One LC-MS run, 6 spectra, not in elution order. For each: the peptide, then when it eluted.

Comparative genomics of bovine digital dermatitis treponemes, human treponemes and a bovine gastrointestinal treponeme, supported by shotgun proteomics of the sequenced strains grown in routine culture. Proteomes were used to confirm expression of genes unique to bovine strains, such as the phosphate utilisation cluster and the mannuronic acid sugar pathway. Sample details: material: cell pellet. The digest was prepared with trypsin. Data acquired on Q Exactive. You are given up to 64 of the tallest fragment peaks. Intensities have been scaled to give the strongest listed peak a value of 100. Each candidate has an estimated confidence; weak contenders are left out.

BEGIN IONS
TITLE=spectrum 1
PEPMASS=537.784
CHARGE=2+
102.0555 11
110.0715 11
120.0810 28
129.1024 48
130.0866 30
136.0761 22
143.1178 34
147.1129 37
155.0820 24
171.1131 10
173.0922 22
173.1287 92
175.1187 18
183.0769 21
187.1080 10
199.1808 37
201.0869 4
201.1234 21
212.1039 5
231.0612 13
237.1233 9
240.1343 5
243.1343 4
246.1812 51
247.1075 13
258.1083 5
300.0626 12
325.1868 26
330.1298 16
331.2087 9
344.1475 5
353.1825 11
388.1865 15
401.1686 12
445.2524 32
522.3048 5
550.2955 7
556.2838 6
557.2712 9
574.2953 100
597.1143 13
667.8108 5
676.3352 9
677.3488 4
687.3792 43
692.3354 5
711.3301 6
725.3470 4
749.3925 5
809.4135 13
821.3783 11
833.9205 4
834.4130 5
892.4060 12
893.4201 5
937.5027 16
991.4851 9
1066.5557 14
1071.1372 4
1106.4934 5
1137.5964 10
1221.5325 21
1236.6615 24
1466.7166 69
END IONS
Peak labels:
175.1187 y1 +R
331.2087 y3 +GV
445.2524 y4 +N
574.2953 y5 +E
687.3792 y6 +I
388.1865 b3 +(-17.03)-QYL
556.2838 y5-H2O
557.2712 y5-NH3
247.1075 a2
102.0555 imm. E
136.0761 imm. Y
Possible sequences:
1. (-17.03)-QYLIENGVR (99%)
Apparently also in the isolation window: EAGLLSIDDVAEKYREDVK [z=4] - y1 147.1129, b2 201.0869, y2 246.1812, b3 258.1083, y6 809.4135, y8 1066.5557, y9 1137.5964, y10 1236.6615, y12 1466.7166
Elution time: 56.3 minutes

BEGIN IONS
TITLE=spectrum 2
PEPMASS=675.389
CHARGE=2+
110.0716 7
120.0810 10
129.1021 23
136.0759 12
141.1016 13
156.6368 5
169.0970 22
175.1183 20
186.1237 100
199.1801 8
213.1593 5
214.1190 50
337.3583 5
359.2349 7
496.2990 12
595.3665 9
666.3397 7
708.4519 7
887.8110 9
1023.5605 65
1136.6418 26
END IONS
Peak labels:
175.1183 y1 +R
359.2349 y3 +AL
496.2990 y4 +H
595.3665 y5 +V
708.4519 y6 +I
1023.5605 y9 +SNN
1136.6418 y10 +I
214.1190 b2 +NV
186.1237 a2
213.1593 internal-VI
110.0716 imm. H
Possible sequences:
1. NVISNNIVHALR (99%)
Elution time: 45.1 minutes

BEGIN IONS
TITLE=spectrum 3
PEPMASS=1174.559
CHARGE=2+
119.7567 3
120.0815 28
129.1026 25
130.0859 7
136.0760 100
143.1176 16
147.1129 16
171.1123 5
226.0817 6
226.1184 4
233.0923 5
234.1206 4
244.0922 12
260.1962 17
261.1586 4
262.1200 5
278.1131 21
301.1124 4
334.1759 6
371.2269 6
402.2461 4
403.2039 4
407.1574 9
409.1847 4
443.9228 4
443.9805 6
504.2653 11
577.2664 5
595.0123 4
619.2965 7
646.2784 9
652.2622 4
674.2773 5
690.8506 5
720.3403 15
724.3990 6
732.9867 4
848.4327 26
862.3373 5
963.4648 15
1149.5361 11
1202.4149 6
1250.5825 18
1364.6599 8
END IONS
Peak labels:
147.1129 y1 +K
260.1962 y2 +L
504.2653 y4 +DE
619.2965 y5 +D
720.3403 y6 +T
848.4327 y7 +K
963.4648 y8 +D
1149.5361 y9 +W
1250.5825 y10 +T
171.1123 b2 +GL
334.1759 b3 +Y
577.2664 b5 +NE
129.1026 y1-H2O
130.0859 y1-NH3
371.2269 y3-H2O
674.2773 b6-NH3
143.1176 a2
226.0817 internal-NE-H2O
244.0922 internal-NE
261.1586 internal-FL
262.1200 internal-NF
278.1131 internal-YN
407.1574 internal-YNE
409.1847 internal-NFF
120.0815 imm. F
136.0760 imm. Y
Possible sequences:
1. GLYNENFFLTWDKTDDELK (99%)
Elution time: 69.2 minutes

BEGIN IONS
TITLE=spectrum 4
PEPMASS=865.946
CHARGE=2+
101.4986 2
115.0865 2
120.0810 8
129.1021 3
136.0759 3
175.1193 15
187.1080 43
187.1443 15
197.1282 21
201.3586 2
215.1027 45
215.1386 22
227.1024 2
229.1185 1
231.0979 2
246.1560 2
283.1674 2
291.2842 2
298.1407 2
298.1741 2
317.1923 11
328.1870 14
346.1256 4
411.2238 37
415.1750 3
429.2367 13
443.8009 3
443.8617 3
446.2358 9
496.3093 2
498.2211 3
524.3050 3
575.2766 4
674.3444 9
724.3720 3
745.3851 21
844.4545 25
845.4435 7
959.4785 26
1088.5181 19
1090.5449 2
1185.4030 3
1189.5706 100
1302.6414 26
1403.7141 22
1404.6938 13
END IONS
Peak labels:
175.1193 y1 +R
246.1560 y2 +A
317.1923 y3 +A
446.2358 y4 +E
575.2766 y5 +E
674.3444 y6 +V
745.3851 y7 +A
844.4545 y8 +V
959.4785 y9 +D
1088.5181 y10 +E
1189.5706 y11 +T
1302.6414 y12 +I
1403.7141 y13 +T
215.1027 b2 +DV
328.1870 b3 +I
429.2367 b4 +T
411.2238 b4-H2O
524.3050 b5-H2O
187.1080 a2
187.1443 internal-IT-CO
197.1282 internal-IT-H2O
215.1386 internal-IT
229.1185 internal-VE
231.0979 internal-TE
346.1256 internal-TED
Possible sequences:
1. DVITITEDVAVEEAAR (99%)
Elution time: 67.6 minutes

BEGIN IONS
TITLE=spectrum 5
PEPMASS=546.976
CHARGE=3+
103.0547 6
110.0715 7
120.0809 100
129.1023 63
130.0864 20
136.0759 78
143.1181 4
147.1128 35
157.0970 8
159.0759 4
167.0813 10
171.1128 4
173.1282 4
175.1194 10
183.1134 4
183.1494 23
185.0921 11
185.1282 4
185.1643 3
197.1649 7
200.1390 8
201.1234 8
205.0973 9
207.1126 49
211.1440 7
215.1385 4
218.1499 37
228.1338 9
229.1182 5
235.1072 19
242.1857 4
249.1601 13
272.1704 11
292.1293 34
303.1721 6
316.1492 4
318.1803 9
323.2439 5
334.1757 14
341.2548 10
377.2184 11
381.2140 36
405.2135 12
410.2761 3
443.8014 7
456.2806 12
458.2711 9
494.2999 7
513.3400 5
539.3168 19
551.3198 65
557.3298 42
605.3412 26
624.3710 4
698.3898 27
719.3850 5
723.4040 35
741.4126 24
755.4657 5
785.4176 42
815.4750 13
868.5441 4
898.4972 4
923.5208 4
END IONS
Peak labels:
147.1128 y1 +K
218.1499 y2 +A
381.2140 y3 +Y
494.2999 y4 +L
551.3198 y5 +G
698.3898 y6 +F
785.4176 y7 +S
898.4972 y8 +L
242.1857 b2 +KL
341.2548 b3 +V
456.2806 b4 +D
557.3298 b5 +T
741.4126 b7 +PS
129.1023 y1-H2O
130.0864 y1-NH3
200.1390 y2-H2O
201.1234 y2-NH3
323.2439 b3-H2O
539.3168 b5-H2O
723.4040 b7-H2O
923.5208 b9-H2O
143.1181 internal-GL-CO
157.0970 internal-PS-CO
167.0813 internal-PS-H2O
171.1128 internal-GL
185.0921 internal-PS
205.0973 internal-FG
207.1126 internal-SF-CO
235.1072 internal-SF
292.1293 internal-SFG
316.1492 internal-VDT
318.1803 internal-FGL
334.1757 internal-GLY
405.2135 internal-LSFG
120.0809 imm. F
136.0759 imm. Y
Possible sequences:
1. KLVDTPSLSFGLYAK (99%)
Elution time: 56.6 minutes

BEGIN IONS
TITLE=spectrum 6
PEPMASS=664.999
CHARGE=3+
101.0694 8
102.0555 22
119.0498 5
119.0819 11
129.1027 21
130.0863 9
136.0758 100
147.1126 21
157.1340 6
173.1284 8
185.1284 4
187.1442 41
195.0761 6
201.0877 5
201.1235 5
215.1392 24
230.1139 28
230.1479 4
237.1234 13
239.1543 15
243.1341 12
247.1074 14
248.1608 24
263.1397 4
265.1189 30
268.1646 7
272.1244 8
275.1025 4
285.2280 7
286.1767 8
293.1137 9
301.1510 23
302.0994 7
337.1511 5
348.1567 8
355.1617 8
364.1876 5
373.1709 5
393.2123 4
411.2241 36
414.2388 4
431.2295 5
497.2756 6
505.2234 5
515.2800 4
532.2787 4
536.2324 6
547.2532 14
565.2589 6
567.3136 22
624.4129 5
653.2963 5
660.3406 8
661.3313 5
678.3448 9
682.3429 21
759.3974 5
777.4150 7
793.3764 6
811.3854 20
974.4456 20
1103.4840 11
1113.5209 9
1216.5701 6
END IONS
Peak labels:
147.1126 y1 +K
248.1608 y2 +T
411.2241 y3 +Y
567.3136 y5 +GV
682.3429 y6 +D
811.3854 y7 +E
974.4456 y8 +Y
1103.4840 y9 +E
1216.5701 y10 +L
230.1139 b2 +TQ
301.1510 b3 +A
414.2388 b4 +I
515.2800 b5 +T
678.3448 b6 +Y
777.4150 b7 +V
129.1027 y1-H2O
130.0863 y1-NH3
230.1479 y2-H2O
393.2123 y3-H2O
793.3764 y7-H2O
497.2756 b5-H2O
660.3406 b6-H2O
759.3974 b7-H2O
157.1340 internal-AI-CO
185.1284 internal-AI
187.1442 internal-IT-CO
215.1392 internal-IT
237.1234 internal-TY-CO
243.1341 internal-LE
247.1074 internal-TY-H2O
263.1397 internal-YV
265.1189 internal-TY
268.1646 internal-AIT-H2O
272.1244 internal-DGV
275.1025 internal-EY-H2O
286.1767 internal-AIT
293.1137 internal-EY
302.0994 internal-EDG
364.1876 internal-TYV
101.0694 imm. Q
102.0555 imm. E
136.0758 imm. Y
Possible sequences:
1. TQAITYVLEYEDGVYTK (99%)
Elution time: 64.4 minutes